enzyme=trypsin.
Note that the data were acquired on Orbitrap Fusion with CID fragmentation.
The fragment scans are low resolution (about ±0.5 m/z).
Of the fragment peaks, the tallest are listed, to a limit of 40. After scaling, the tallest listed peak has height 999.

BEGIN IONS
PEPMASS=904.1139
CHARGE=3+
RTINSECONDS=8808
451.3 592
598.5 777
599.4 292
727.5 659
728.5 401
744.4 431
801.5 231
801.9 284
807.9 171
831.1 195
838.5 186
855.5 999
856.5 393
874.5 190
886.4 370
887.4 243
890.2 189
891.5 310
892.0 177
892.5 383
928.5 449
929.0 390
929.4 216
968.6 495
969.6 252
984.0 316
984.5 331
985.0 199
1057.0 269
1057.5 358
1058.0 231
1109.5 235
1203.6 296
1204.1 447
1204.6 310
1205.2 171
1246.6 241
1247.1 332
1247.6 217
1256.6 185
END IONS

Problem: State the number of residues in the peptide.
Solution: A total of 21 residues.

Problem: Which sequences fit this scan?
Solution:
1. LEGGSSNVFSMFEQTQIQEFK(itraq8) [confident, 99%]

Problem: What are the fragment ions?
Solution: 451.3 (y1); 598.5 (y2); 599.4 (y2 M+1); 727.5 (y3); 728.5 (y3 M+1); 744.4 (b8); 801.5 (y10(2+)); 807.9 (b15(2+)); 838.5 (y4-NH3); 855.5 (y4); 856.5 (y4 M+1); 874.5 (b9-NH3); 891.5 (b9); 928.5 (b17(2+)); 968.6 (y5); 969.6 (y5 M+1); 984.0 (y13(2+)); 1057.0 (b19(2+)); 1109.5 (b11); 1256.6 (b12)

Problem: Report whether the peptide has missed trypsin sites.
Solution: None.

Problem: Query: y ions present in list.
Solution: y1, y2, y3, y4, y5, y10 and y13.

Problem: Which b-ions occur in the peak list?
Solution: b8, b9, b11, b12, b15, b17 and b19.